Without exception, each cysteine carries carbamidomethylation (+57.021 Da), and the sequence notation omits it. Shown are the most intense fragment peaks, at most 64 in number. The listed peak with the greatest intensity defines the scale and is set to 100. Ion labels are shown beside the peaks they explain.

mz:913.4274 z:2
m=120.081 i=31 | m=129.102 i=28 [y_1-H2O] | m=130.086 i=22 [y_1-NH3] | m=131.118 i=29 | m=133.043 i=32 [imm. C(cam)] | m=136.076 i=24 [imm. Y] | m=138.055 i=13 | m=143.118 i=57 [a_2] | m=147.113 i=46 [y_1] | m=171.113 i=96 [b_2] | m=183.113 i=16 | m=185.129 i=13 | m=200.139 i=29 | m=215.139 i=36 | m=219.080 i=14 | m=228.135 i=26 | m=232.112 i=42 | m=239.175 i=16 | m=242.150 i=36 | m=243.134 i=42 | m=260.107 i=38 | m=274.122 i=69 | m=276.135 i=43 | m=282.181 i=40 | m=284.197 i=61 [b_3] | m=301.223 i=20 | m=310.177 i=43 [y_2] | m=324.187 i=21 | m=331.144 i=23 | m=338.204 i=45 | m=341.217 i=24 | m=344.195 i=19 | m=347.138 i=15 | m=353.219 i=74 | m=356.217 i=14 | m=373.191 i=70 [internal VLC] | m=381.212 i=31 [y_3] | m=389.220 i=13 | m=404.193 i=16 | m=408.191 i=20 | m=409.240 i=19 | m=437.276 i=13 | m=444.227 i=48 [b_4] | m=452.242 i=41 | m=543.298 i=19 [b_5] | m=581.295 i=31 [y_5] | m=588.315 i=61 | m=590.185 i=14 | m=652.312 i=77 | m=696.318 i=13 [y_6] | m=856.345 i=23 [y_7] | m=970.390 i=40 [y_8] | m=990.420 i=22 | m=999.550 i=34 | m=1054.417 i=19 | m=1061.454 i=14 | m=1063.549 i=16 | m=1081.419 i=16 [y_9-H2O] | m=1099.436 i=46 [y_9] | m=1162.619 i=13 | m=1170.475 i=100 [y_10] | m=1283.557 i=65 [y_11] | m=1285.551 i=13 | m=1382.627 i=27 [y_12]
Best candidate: AVLCVLAENCDEAAYK
Estimated probability: 99%
Molecular formula: C77H124N20O27S2; Calculated monoisotopic mass: 1824.8386 Da; Error: +0.9 ppm; Bond coverage: 13 of 15; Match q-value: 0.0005; Observed mass: 1824.840 Da; Termini: one end was not made by the enzyme; Order not shown by the fragments: A1-V2, E12-A13

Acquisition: Organisms in this study: Spodoptera frugiperda and Trichoplusia ni. Sample conditions: strain: Sf21; material: cells; extract: tryptic peptides, high pH reversed-phase prefractionated; method: MaxQuant Andromeda peak list, HCD FTMS. Protease used: trypsin. Processing: isotope clusters collapsed and converted to charge 1; other peaks left as measured.